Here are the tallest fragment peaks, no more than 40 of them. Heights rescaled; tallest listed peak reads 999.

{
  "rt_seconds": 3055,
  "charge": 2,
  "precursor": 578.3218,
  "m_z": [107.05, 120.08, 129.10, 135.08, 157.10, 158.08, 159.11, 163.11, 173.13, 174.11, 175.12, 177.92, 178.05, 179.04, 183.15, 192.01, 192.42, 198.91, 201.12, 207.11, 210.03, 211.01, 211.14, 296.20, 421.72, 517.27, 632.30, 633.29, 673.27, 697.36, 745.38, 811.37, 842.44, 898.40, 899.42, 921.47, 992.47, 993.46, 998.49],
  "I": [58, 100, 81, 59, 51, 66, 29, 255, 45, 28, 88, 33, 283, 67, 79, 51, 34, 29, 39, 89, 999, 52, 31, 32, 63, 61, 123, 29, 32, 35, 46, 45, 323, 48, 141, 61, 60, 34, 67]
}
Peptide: ISIPIDLNDR
Match confidence: almost certain
Also possible: n/a
Modifications: none
Formula: C50H86N14O17
Precursor error: -0.4 ppm
Explained intensity: 21%
Measured neutral mass: 1154.629 Da
Residues the ladder does not order: I1-S2, L7-D9
Fragment ions: {"a2": 173.13, "y1": 175.12, "b2": 201.12, "b3-H2O": 296.20, "y7(2+)": 421.72, "y4": 517.27, "y5": 632.30, "y6": 745.38, "y7": 842.44}

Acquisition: Protein cleavage by trypsin. Precursors were fragmented using HCD; instrument: Q Exactive.